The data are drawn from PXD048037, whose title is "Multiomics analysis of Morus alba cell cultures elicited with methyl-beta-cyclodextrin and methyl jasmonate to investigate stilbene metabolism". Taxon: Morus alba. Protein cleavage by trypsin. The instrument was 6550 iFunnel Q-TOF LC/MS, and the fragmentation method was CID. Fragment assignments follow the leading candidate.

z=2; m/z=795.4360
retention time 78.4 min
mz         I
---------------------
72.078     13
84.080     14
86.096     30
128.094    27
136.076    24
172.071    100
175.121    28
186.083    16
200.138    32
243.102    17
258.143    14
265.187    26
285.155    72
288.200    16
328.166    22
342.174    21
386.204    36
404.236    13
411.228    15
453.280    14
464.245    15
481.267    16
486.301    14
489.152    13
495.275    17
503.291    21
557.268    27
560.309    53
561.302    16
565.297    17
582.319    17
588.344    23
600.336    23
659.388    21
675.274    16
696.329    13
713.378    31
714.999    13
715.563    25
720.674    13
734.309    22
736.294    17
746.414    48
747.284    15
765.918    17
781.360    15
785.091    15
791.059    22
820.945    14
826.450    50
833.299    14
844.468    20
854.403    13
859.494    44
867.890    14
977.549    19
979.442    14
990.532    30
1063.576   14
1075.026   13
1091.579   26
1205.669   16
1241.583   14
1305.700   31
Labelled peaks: imm. V at 72.078 | imm. L/I at 86.096 | b2 at 172.071 | y1 at 175.121 | internal VGT at 258.143 | b3 at 285.155 | y2 at 288.200 | b4 at 386.204 | b5-H2O at 481.267 | y5 at 503.291 | y6 at 560.309 | b6-H2O at 582.319 | b6 at 600.336 | y7 at 659.388 | b7-H2O at 713.378 | y8 at 746.414 | b8-H2O at 826.450 | b8 at 844.468 | y9 at 859.494 | y10 at 990.532 | y11 at 1091.579 | y13 at 1305.700
Putative peptide: NGLTLTMLSVGTGGIR (prob. 0.99)
Modifications: none
Formula: C67H120N20O22S
Precursor mass error: -2.0 ppm
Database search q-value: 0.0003
From protein: Single-stranded DNA-binding protein (L484_022283, W9SGS7)
Protein positions: 108-123
Precursor neutral mass: 1588.857 Da
Stretches of unproven order: N1-G2, T12-G14